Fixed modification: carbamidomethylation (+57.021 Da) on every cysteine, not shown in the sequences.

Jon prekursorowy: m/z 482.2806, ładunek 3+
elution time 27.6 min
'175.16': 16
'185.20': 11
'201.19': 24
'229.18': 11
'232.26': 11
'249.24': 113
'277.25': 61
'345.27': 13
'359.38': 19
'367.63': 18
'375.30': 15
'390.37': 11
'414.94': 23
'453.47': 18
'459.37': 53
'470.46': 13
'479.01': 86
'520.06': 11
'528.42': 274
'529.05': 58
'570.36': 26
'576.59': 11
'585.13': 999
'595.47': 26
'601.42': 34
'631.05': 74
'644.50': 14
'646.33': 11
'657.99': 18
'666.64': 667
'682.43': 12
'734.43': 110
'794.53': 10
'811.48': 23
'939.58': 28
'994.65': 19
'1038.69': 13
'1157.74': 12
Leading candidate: IYIVQARPETVR
Match confidence: 99%
Chemical formula: C65H109N19O18
Calculated monoisotopic mass: 1443.8198 Da
Precursor error: +0.1 ppm
Intensity explained: 78%
Bonds covered: 6 of 11
Precursor neutral mass: 1443.820 Da
Interpreted peaks: 585.13 [y_10^2], 666.64 [y_11^2], 528.42 [y_9^2], 249.24 [a_2], 479.01 [y_8^2], 277.25 [b_2], 601.42 [y_5], 939.58 [y_8-NH3], 414.94 [y_7^2], 811.48 [y_7-NH3]

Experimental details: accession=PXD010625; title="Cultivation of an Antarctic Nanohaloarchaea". Sample details: run type: fraction series; organism: Candidatus Nanohaloarchaeum antarcticus with Halorubrum lacusprofundi (enrichment co-culture); material: cells (whole cell protein extract); extract: SDS-PAGE gel slice, in-gel trypsin digest; fraction: gel slice 95-175 kDa. The proteins were cleaved with trypsin. Mass spectrometer used: Orbitrap Fusion Lumos. Fragment m/z values are accurate only to about 0.5.